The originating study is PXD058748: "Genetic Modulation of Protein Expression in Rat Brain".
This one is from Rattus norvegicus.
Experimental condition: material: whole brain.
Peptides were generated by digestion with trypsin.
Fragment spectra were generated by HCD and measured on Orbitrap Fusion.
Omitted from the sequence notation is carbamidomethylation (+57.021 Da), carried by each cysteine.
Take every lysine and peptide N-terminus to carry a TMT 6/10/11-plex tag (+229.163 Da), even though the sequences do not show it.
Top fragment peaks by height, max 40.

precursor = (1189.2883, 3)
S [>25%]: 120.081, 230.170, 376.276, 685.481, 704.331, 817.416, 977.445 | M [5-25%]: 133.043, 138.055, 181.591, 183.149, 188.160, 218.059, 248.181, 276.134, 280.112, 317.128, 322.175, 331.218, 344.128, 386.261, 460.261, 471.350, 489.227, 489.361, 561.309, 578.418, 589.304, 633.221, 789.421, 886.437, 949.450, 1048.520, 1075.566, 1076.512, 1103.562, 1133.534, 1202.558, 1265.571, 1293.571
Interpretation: TEEDLCVGCFQPIPMDSSDLKPVLK (99%)
Molecular formula: C148[13C]12H260N33[15N]3O48S3; Theoretical neutral mass: 3564.8487 Da; Precursor mass error: -1.6 ppm; Share of listed intensity explained: 81%; Bond coverage: 13 of 24; Measured neutral mass: 3564.843 Da
Annotation: 120.081 [immonium F]; 133.043 [immonium C(cam)]; 218.059 [int. GC]; 230.170 [intact tag]; 276.134 [int. FQ]; 317.128 [int. CVG]; 331.218 [b1]; 344.128 [int. PMD]; 376.276 [y1]; 460.261 [b2]; 471.350 [y2-H2O]; 489.361 [y2]; 561.309 [a3]; 578.418 [y6++]; 589.304 [b3]; 633.221 [int. PMDSSD]; 685.481 [y4]; 704.331 [b4]; 789.421 [a5]; 817.416 [b5]; 949.450 [a6]; 977.445 [b6]; 1048.520 [a7]; 1076.512 [b7]; 1133.534 [b8]; 1265.571 [a9]; 1293.571 [b9]